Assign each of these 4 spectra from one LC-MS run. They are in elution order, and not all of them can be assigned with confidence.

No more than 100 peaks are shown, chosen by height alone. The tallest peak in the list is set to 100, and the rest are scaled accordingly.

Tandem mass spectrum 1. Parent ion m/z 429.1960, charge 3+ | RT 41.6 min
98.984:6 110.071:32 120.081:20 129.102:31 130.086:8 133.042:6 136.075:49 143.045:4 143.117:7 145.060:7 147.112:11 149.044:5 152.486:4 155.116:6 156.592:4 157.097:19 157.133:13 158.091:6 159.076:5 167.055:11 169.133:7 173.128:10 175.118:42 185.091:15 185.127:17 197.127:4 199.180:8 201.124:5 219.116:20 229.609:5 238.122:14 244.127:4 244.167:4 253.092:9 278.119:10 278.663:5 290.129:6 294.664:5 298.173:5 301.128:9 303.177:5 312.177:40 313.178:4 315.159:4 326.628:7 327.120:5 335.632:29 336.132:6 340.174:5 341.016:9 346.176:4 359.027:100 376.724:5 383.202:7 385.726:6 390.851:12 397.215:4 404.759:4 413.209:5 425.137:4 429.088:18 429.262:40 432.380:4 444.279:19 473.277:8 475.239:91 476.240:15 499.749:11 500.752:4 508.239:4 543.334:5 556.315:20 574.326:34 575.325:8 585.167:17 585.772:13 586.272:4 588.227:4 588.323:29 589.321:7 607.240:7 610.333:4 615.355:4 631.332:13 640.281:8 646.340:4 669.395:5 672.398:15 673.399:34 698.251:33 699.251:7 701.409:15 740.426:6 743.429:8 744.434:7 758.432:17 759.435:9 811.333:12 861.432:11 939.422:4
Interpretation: N[Deamidated]GDHC[Carbamidomethyl]LLYHR
Estimated probability: 99%
Peak labels:
ion	m/z
y1	175.118
y2	312.177
y2^2	156.592
y3	475.239
y3^2	238.122
y4	588.323
y4^2	294.664
y5	701.409
y6	861.432
y7^2	499.749
y9^2	585.772
y9^3	390.851
b4	425.137
b5	585.167
b6	698.251
b7	811.333
y1-NH3	158.091
y3-NH3^2	229.609
a2	145.060
immonium H	110.071
immonium C(cam)	133.042
immonium Y	136.075
y2+i	313.178
y3+i	476.240
y9^2+i	586.272
y4+i	589.321
b6+i	699.251

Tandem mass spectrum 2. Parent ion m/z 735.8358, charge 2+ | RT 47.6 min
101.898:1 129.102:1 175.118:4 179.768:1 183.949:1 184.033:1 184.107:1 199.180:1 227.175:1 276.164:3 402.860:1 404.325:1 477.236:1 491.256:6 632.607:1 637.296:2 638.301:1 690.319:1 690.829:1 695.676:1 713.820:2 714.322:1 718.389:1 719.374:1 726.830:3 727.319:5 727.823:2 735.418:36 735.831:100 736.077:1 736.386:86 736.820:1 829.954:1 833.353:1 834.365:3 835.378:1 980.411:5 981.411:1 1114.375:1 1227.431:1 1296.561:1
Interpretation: none found

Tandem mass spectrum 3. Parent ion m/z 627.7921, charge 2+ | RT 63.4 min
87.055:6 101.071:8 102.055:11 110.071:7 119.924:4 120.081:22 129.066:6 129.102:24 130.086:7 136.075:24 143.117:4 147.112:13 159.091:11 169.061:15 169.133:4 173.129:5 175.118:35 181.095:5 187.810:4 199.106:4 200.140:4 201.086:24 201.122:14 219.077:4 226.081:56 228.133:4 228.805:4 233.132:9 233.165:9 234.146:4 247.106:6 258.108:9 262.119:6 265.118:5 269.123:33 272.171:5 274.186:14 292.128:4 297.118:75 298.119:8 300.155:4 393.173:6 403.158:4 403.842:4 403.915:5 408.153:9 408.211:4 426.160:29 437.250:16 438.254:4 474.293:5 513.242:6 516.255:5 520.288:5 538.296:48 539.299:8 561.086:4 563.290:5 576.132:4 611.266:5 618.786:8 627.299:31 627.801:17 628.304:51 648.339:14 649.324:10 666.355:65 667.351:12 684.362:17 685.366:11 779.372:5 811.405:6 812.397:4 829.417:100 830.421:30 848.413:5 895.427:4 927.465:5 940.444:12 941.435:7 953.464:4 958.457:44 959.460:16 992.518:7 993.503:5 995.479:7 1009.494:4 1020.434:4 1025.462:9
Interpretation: AN[Ammonia-loss]GAEYQTYVR
Estimated probability: 75%
Peak labels:
ion	m/z
y1	175.118
y2	274.186
y3	437.250
y4	538.296
y5	666.355
y6	829.417
y7	958.457
b2	169.061
b3	226.081
b4	297.118
b5	426.160
y4-H2O	520.288
y5-H2O	648.339
y5-NH3	649.324
y6-H2O	811.405
y6-NH3	812.397
y7-H2O	940.444
y7-NH3	941.435
b5-H2O	408.153
a4	269.123
prec-H2O^2	618.786
internal-GA	129.066
internal-AE	201.086
internal-TY-H2O	247.106
internal-GAE	258.108
internal-TY	265.118
internal-YQ	292.128
internal-YQT	393.173
immonium Q	101.071
immonium E	102.055
immonium Y	136.075
b4+i	298.119
y3+i	438.254
y4+i	539.299
y6+i	830.421
y7+i	959.460

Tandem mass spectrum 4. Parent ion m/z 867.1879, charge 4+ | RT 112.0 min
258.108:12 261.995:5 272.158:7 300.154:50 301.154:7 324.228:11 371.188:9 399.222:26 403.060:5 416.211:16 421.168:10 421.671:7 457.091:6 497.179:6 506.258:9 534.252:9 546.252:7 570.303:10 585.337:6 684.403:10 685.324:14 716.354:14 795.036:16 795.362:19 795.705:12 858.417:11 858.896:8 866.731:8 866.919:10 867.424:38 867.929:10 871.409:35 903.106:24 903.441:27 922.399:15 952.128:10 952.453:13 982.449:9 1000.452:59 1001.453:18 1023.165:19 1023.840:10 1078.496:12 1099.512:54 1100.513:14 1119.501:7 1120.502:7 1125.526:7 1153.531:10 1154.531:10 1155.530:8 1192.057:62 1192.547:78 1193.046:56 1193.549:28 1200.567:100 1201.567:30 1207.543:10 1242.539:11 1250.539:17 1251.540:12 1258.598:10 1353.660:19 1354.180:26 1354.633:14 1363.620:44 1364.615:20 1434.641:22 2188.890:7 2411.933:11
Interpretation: GELVVNFPLIPGHEGAGIVESVGDGVC[Carbamidomethyl]SMKPGDK as its M+1 isotope
Estimated probability: 60%
Peak labels:
ion	m/z
y4	416.211
y8	922.399
y10	1078.496
y12	1250.539
y24^2	1192.057
y24^3	795.036
y27^2	1353.660
b3	300.154
b4	399.222
a3	272.158
internal-EGA	258.108
internal-PLI	324.228
b3+i	301.154
y12+i	1251.540

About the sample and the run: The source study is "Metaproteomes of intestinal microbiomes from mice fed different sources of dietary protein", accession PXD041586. Sample conditions: strain: C57BL/6J; material: feces; treatment: 20% casein protein diet. Cleaved with trypsin. The mass spectrometer used was Q Exactive HF, with HCD as the fragmentation method.